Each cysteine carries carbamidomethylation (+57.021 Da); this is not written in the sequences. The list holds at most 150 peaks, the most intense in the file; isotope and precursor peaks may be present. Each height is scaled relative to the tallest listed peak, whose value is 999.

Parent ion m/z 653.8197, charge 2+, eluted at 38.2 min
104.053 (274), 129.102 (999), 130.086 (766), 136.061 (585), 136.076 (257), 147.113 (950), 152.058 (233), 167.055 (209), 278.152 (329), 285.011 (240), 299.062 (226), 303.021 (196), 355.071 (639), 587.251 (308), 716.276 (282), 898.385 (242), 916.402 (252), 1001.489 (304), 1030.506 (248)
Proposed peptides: {"REEGDEISLMK": "almost certain"}
PTMs: none
Elemental formula: C53H91N15O21S
Calculated monoisotopic mass: 1305.6235 Da
Error: +1.1 ppm
Matched intensity: 58%
Bond coverage: 5 of 10
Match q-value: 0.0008
From protein: Vegetative protein 296 (sufC, P80866)
Taxon: Bacillus subtilis
Observed mass: 1305.625 Da
Fragment assignments:
m/z 104.053: Imm-M
m/z 129.102: y1-H2O
m/z 130.086: y1-NH3
m/z 147.113: y1
m/z 278.152: y2
m/z 587.251: b5
m/z 716.276: b6
m/z 898.385: b8-H2O
m/z 916.402: b8

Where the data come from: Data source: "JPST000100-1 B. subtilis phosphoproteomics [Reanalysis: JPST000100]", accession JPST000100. Source species: Bacillus subtilis. The proteins had been digested by trypsin. Spectrometer: TripleTOF 5600.